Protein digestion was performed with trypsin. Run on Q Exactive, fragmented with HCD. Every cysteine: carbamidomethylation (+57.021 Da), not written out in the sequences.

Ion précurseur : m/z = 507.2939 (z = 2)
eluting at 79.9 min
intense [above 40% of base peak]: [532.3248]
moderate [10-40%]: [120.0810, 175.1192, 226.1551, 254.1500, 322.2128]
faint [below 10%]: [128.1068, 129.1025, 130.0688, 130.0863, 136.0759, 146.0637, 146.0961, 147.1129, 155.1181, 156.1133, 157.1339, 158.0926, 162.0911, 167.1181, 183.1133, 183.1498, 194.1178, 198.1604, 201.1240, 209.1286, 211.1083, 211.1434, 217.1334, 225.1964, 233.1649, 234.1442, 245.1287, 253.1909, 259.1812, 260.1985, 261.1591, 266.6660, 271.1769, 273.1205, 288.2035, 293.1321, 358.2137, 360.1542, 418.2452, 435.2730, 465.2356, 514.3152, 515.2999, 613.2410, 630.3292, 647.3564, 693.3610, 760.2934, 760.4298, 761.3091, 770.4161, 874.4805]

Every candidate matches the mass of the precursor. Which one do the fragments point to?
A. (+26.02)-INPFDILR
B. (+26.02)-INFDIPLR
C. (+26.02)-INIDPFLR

Option: C; peptide: (+26.02)-INIDPFLR. Matched b and y ions by option: 5 for A, 5 for B and 9 for C.

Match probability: 0.90
Fragment assignments:
* 120.0810 = Imm-F
* 158.0926 = y1-NH3
* 175.1192 = y1
* 217.1334 = internal-PF-CO
* 226.1551 = a2
* 233.1649 = internal-FL-CO
* 245.1287 = internal-PF
* 254.1500 = b2
* 261.1591 = internal-FL
* 266.6660 = y4++
* 271.1769 = y2-NH3
* 288.2035 = y2
* 358.2137 = internal-PFL
* 360.1542 = internal-DPF
* 418.2452 = y3-NH3
* 435.2730 = y3
* 465.2356 = b4-NH3
* 514.3152 = y4-H2O
* 515.2999 = y4-NH3
* 532.3248 = y4
* 630.3292 = y5-NH3
* 647.3564 = y5
* 760.4298 = y6
* 874.4805 = y7